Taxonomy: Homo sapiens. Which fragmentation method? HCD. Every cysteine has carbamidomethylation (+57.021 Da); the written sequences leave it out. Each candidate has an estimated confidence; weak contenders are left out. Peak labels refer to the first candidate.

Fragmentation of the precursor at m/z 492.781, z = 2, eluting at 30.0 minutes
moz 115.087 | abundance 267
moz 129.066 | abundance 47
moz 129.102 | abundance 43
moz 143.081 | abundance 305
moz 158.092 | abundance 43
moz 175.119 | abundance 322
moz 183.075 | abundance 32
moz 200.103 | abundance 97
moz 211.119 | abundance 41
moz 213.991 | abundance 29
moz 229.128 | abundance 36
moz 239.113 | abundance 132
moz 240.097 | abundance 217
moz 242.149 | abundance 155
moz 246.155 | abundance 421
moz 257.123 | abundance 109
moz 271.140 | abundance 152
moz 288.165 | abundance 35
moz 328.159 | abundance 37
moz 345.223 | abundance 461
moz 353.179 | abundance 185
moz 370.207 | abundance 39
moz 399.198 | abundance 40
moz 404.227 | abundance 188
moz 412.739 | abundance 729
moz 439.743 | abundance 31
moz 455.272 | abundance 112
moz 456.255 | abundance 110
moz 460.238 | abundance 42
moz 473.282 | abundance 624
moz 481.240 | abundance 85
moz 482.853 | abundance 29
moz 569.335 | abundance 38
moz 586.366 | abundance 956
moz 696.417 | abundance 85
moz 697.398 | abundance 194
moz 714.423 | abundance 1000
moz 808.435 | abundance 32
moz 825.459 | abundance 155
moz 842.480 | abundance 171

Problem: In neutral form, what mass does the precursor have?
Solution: Evaluating 2 × (m/z − 1.00728) gives 983.547 Da.

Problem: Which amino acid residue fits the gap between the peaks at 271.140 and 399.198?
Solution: Gap 128.058: glutamine (Q), residue mass 128.059.

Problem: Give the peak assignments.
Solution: 115.087 a(2), 143.081 b(2), 158.092 y(1)-NH3, 175.119 y(1), 200.103 internal-AQ, 229.128 y(2)-NH3, 242.149 internal-QL, 246.155 y(2), 257.123 internal-QQ, 271.140 b(3), 328.159 internal-AQQ, 345.223 y(3), 370.207 internal-QQL, 399.198 b(4), 455.272 y(4)-H2O, 456.255 y(4)-NH3, 473.282 y(4), 569.335 y(5)-NH3, 586.366 y(5), 697.398 y(6)-NH3, 714.423 y(6), 825.459 y(7)-NH3, 842.480 y(7)

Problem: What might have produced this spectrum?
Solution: AAQQLQVAR (0.99)

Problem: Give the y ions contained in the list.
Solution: y1, y2, y3, y4, y5, y6 and y7.